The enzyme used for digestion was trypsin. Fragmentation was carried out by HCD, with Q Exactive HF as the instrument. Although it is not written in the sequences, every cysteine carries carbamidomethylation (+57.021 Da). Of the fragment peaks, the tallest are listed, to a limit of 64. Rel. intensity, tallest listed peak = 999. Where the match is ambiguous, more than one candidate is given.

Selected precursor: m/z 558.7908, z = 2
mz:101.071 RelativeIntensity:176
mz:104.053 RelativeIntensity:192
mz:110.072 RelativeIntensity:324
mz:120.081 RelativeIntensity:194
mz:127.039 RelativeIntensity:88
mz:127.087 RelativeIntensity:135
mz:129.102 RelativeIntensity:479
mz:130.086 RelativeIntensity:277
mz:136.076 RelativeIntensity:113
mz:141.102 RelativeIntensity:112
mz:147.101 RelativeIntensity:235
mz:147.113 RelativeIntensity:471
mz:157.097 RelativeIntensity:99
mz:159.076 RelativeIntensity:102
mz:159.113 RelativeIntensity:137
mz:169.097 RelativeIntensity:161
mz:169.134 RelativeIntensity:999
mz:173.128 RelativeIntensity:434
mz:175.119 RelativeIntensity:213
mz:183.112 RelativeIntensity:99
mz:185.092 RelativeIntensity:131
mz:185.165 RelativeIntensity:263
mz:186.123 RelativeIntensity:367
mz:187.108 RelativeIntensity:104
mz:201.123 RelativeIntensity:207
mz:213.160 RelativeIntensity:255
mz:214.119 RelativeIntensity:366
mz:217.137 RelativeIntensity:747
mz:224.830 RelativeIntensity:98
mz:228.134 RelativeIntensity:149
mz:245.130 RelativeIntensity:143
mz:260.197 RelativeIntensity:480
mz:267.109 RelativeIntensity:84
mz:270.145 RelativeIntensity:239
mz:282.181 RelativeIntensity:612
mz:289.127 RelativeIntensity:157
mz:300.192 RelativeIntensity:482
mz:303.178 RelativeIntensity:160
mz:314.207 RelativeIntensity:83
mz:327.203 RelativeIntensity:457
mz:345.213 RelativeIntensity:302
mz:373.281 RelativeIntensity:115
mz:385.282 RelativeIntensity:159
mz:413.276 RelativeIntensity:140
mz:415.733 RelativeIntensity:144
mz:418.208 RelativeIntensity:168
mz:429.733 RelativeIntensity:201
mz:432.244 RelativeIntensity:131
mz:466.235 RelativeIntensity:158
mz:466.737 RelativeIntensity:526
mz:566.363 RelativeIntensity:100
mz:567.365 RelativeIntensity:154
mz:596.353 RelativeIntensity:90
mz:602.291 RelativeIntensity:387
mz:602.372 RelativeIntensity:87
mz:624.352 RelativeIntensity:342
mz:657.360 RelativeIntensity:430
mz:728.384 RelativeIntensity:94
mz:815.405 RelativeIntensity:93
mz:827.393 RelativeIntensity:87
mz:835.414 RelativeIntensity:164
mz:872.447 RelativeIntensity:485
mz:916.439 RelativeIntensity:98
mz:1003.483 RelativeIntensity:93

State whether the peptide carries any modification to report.
No modifications to list.

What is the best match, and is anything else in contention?
LMGSAPQSPTK
Confidence in the match: confident, 99%

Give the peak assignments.
101.07: immonium Q
104.05: immonium M
129.10: y1-H2O
130.09: y1-NH3
147.11: y1
217.14: a2
245.13: b2
327.20: y3-H2O
345.21: y3
432.24: y4
657.36: y6
728.38: y7
872.45: y9
1003.48: y10